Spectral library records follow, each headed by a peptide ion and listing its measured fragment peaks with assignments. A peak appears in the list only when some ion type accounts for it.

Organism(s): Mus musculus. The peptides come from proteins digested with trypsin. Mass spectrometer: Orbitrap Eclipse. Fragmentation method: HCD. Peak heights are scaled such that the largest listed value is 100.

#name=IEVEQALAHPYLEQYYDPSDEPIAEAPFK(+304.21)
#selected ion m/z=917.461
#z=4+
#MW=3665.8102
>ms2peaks
110.071  4 [imm(H)]
136.076  22 [imm(Y)]
173.092  4 [internal AE-28]
183.149  29 [internal PI-28]
185.092  6 [internal PS]
201.087  9 [internal AE]
211.144  15 [internal PI]
213.087  5 [internal DP]
215.139  17 [a2]
229.119  4 [internal EV]
240.098  6 [internal EQ-18]
243.134  32 [b2]
245.077  4 [internal DE]
258.108  6 [internal EQ]
272.125  5 [internal AEA]
282.109  13 [internal DPS-18]
282.181  15 [internal PIA]
300.119  30 [internal DPS]
305.215  9 [intact tag]
332.109  4 [internal SDE]
342.130  4 [internal DEP]
342.202  7 [b3]
348.224  21 [y3^2+]
374.207  5 [internal PYL]
411.224  8 [internal EPIA]
415.146  6 [internal DPSD]
429.162  26 [internal PSDE]
451.320  52 [y1]
503.251  5 [internal PYLE]
526.215  7 [internal PSDEP]
598.389  41 [y2]
631.309  4 [internal PYLEQ]
670.341  7 [b6]
695.442  100 [y3]
766.478  15 [y4]
854.464  6 [b8]
963.526  6 [a9]
966.560  5 [y6]
991.521  15 [b9]
1251.637  7 [b11]
1364.726  6 [b12]
1493.764  10 [b13]
1621.818  9 [b14]
1784.884  6 [b15]
Confidence: near certain, 99%

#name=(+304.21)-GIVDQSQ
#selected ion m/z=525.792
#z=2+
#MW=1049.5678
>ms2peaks
147.077  44 [y1]
187.108  1 [internal VD-28]
215.103  7 [internal VD]
216.098  8 [y2-18]
217.082  15 [y2-17]
234.109  35 [y2]
244.093  9 [internal DQ]
305.215  3 [intact tag]
313.115  4 [internal DQS-18]
331.125  2 [internal DQS]
343.162  1 [internal VDQ]
344.157  4 [y3-18]
345.141  2 [y3-17]
362.236  27 [b1]
447.326  21 [a2]
475.320  100 [b2]
546.394  8 [a3]
574.389  70 [b3]
689.416  84 [b4]
789.480  11 [a5]
817.475  31 [b5]
876.511  6 [a6]
886.496  6 [b6-18]
887.480  2 [b6-17]
904.507  9 [b6]
Confidence: near certain, 99%

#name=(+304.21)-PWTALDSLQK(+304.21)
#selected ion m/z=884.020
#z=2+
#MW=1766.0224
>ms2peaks
305.215  72 [intact tag]
451.320  100 [y1]
560.352  45 [a2]
562.352  16 [y2-17]
579.379  43 [y2]
588.347  54 [b2]
671.384  15 [b3-18]
689.395  50 [b3]
692.464  23 [y3]
742.421  13 [b4-18]
760.432  59 [b4]
779.495  74 [y4]
873.516  34 [b5]
894.522  37 [y5]
988.542  79 [b6]
1007.606  33 [y6]
1057.565  16 [b7-18]
1075.575  44 [b7]
1078.644  35 [y7]
1170.647  23 [b8-18]
1179.690  31 [y8]
1188.659  23 [b8]
1316.717  25 [b9]
Confidence: near certain, 99%

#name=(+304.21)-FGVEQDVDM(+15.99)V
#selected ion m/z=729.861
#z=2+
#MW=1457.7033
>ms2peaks
120.081  15 [imm(F)]
201.123  21 [y2-64]
265.122  21 [y2]
305.215  20 [intact tag]
316.151  15 [y3-64]
452.283  26 [b1]
509.305  38 [b2]
580.378  23 [a3]
608.373  90 [b3]
737.416  67 [b4]
865.475  18 [b5]
980.502  100 [b6]
1079.570  11 [b7]
1194.595  19 [b8]
Confidence: near certain, 99%

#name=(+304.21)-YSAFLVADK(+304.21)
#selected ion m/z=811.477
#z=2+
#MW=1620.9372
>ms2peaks
120.081  4 [imm(F)]
261.160  3 [internal FL]
305.215  29 [intact tag]
306.145  6 [internal SAF]
419.230  4 [internal SAFL]
440.283  21 [a1]
451.320  67 [y1]
468.278  49 [b1]
527.315  7 [a2]
537.300  3 [b2-18]
555.310  39 [b2]
566.347  25 [y2]
598.352  15 [a3]
608.336  11 [b3-18]
626.347  48 [b3]
637.384  55 [y3]
736.453  30 [y4]
745.421  18 [a4]
773.416  81 [b4]
802.468  5 [p-18^2+]
849.536  24 [y5]
858.504  14 [a5]
886.500  100 [b5]
957.572  8 [a6]
985.568  61 [b6]
996.605  17 [y6]
1056.605  21 [b7]
1067.641  10 [y7]
1154.675  18 [y8]
1171.632  40 [b8]
Confidence: near certain, 99%